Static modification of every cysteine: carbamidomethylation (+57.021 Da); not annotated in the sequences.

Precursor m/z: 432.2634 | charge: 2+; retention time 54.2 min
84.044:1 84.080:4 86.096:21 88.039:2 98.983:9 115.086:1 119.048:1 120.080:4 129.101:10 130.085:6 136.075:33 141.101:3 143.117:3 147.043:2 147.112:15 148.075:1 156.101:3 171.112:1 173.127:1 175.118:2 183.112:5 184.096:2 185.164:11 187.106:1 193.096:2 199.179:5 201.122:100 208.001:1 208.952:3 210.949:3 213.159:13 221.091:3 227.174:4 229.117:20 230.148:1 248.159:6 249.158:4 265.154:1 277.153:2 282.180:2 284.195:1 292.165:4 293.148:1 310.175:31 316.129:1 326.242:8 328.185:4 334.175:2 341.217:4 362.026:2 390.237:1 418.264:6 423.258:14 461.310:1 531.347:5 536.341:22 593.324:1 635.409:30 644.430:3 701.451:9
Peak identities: y1 147.112, y2 310.175, y3 423.258, y4 536.341, y5 635.409, b2 229.117, b3 328.185, y1-H2O 129.101, y1-NH3 130.085, y2-H2O 292.165, y2-NH3 293.148, a1 88.039, a2 201.122, internal-LV-CO 185.164, internal-LL-CO 199.179, internal-LV 213.159, internal-LL 227.174, internal-LY-CO 249.158, internal-LY 277.153, internal-LVL 326.242, internal-LLY 390.237, imm. K-NH3 84.080, imm. L/I 86.096, imm. Y 136.075
Likeliest peptide: DLVLLYK (prob. 99%)
PTMs: none
Error: -4.8 ppm
Share of listed intensity explained: 79%
Bonds covered: 5 of 6
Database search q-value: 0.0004
Protein match: Putative ATP-dependent endonuclease of OLD family (HNP97_001537, A0A7J9S245)
Organism: Methanococcus maripaludis
Order not shown by the fragments: D1-L2
Looks chimeric with: YGLLGITK (2+), giving b2 221.091, y2 248.159, b3 334.175, y4 418.264, y5 531.347, y6 644.430, y7 701.451

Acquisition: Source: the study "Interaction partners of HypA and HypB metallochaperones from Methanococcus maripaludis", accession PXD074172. This one is from Methanococcus maripaludis. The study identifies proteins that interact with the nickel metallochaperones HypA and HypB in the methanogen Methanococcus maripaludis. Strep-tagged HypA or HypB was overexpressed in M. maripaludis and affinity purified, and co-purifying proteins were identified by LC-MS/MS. The digesting enzyme was trypsin. Acquisition instrument: Orbitrap Fusion Lumos.